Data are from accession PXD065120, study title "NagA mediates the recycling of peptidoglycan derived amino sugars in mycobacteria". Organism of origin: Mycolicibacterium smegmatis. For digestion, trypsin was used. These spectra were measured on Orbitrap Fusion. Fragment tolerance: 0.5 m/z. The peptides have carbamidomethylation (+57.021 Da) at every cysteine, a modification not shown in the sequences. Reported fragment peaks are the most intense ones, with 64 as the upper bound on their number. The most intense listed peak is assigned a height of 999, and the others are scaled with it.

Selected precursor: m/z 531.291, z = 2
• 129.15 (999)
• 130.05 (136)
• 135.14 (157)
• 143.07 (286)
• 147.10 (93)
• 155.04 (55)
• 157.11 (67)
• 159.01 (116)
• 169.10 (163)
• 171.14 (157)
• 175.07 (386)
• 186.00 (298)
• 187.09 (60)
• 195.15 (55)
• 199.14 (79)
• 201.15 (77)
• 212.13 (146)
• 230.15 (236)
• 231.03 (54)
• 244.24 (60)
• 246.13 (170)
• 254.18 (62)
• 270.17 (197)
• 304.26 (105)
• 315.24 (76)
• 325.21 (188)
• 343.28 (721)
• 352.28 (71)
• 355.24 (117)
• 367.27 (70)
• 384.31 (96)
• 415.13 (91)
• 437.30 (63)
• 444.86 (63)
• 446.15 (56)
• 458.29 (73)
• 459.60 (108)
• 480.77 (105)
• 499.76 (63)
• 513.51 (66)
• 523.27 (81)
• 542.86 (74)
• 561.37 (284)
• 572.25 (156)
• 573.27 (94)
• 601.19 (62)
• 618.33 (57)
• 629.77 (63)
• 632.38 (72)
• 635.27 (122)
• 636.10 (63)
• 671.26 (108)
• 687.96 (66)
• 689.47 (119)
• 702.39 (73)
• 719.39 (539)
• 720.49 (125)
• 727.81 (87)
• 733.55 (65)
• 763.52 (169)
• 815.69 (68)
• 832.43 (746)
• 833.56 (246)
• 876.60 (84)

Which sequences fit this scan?
TKLFNDPAR - 99%

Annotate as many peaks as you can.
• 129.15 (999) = ?
• 130.05 (136) = ?
• 135.14 (157) = ?
• 143.07 (286) = ?
• 147.10 (93) = ?
• 155.04 (55) = ?
• 157.11 (67) = y1-H2O
• 159.01 (116) = ?
• 169.10 (163) = ?
• 171.14 (157) = ?
• 175.07 (386) = y1
• 186.00 (298) = ?
• 187.09 (60) = ?
• 195.15 (55) = ?
• 199.14 (79) = ?
• 201.15 (77) = ?
• 212.13 (146) = b2-H2O
• 230.15 (236) = b2
• 231.03 (54) = ?
• 244.24 (60) = ?
• 246.13 (170) = y2
• 254.18 (62) = ?
• 270.17 (197) = ?
• 304.26 (105) = ?
• 315.24 (76) = a3
• 325.21 (188) = b3-H2O or y3-H2O
• 343.28 (721) = y3 or b3
• 352.28 (71) = ?
• 355.24 (117) = ?
• 367.27 (70) = ?
• 384.31 (96) = ?
• 415.13 (91) = ?
• 437.30 (63) = ?
• 444.86 (63) = ?
• 446.15 (56) = ?
• 458.29 (73) = y4
• 459.60 (108) = ?
• 480.77 (105) = y8++
• 499.76 (63) = ?
• 513.51 (66) = ?
• 523.27 (81) = ?
• 542.86 (74) = ?
• 561.37 (284) = ?
• 572.25 (156) = y5
• 573.27 (94) = ?
• 601.19 (62) = ?
• 618.33 (57) = ?
• 629.77 (63) = ?
• 632.38 (72) = ?
• 635.27 (122) = ?
• 636.10 (63) = ?
• 671.26 (108) = ?
• 687.96 (66) = ?
• 689.47 (119) = ?
• 702.39 (73) = ?
• 719.39 (539) = y6
• 720.49 (125) = y6 iso1
• 727.81 (87) = ?
• 733.55 (65) = ?
• 763.52 (169) = ?
• 815.69 (68) = ?
• 832.43 (746) = y7
• 833.56 (246) = y7 iso1
• 876.60 (84) = ?

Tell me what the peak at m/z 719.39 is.
Identity of m/z 719.39: y6 - the last 6 residues (FNDPAR), charge 1+.

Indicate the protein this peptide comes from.
D-erythrulose kinase (derK, A0QXE4), residues 2 to 10.